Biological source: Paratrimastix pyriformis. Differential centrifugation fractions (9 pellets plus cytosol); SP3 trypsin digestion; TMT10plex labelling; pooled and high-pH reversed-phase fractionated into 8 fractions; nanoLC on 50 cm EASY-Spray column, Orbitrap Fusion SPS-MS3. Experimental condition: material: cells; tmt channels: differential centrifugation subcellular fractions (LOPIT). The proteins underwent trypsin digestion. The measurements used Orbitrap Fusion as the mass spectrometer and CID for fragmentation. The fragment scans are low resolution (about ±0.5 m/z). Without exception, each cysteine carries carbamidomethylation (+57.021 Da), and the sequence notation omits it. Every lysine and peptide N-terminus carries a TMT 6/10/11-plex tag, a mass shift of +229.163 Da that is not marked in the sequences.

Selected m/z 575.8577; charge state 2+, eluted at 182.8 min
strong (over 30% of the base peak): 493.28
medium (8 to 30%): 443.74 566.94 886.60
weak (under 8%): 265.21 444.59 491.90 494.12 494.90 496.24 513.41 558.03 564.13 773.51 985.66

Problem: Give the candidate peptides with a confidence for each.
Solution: LLGPYLVF (secure, 99%)

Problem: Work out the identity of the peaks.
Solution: 265.21 -> y(2), 513.41 -> b(3), 566.94 -> p-18^2+, 773.51 -> b(5), 886.60 -> b(6), 985.66 -> b(7)